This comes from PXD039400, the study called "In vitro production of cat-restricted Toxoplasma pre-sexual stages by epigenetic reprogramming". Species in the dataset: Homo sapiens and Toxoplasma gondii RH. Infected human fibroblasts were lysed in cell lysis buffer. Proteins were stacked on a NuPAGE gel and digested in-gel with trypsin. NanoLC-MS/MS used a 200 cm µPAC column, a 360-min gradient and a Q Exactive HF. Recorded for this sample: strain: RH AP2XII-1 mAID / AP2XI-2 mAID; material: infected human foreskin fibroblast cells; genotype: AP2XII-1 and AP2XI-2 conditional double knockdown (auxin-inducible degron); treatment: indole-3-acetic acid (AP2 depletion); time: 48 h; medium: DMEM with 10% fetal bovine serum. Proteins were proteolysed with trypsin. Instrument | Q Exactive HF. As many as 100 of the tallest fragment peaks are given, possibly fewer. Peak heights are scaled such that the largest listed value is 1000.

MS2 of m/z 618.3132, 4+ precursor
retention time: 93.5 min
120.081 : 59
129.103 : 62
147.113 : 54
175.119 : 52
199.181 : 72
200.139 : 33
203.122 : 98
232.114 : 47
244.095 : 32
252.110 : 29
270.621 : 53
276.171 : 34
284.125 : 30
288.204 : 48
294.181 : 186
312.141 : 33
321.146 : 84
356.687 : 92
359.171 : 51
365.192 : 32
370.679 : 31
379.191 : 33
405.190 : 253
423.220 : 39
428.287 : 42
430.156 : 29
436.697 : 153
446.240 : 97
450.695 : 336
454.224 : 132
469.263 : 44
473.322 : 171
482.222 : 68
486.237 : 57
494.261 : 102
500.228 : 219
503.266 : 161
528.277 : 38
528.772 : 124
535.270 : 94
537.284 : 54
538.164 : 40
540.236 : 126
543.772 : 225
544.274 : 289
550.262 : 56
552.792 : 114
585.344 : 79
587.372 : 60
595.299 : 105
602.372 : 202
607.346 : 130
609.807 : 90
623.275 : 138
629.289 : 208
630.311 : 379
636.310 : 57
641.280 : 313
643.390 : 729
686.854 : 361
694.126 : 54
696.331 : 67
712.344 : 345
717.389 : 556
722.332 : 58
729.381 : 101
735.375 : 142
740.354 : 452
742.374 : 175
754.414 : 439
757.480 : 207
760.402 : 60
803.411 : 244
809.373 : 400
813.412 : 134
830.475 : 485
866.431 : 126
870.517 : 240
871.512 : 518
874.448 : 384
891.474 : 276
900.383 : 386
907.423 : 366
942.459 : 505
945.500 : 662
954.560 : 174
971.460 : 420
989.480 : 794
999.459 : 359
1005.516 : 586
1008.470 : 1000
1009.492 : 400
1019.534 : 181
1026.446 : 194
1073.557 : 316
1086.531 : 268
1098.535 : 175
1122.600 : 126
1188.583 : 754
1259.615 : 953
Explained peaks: 175.119: y1 | 288.204: y2 | 473.322: y4 | 602.372: y5 | 717.389: y6 | 830.475: y7 | 945.500: y8 | 1073.557: y9 | 537.284: y9^2 | 1188.583: y10 | 1259.615: y11 | 630.311: y11^2 | 686.854: y12^2 | 540.236: b4 | 270.621: b4^2 | 641.280: b5 | 321.146: b5^2 | 740.354: b6 | 370.679: b6^2 | 900.383: b7 | 450.695: b7^2 | 999.459: b8 | 500.228: b8^2 | 1098.535: b9 | 200.139: y3-17^2 | 585.344: y5-17 | 528.277: y9-18^2 | 528.772: y9-17^2 | 623.275: b5-18 | 312.141: b5-18^2 | 722.332: b6-18 | 971.460: a8 | 430.156: int ADQD
Top hit: MRHDTVC[Carbamidomethyl]VVLADQDLDEGKIR
Posterior probability: 0.99
PTMs: carbamidomethylation on C7
Calculated monoisotopic mass: 2469.2104 Da
Error: +5.4 ppm
Intensity explained: 40%
Bonds covered: 16 of 20
Precursor neutral mass: 2469.224 Da
Stretches of unproven order: M1-D4, G18-K19
Probably co-isolated: MVNHFIAEFK (2+), giving 147.113: y1 | 294.181: y2 | 482.222: b4 | 494.261: y4 | 607.346: y5 | 629.289: b5 | 742.374: b6 | 754.414: y6 | 813.412: b7 | 891.474: y7 | 1005.516: y8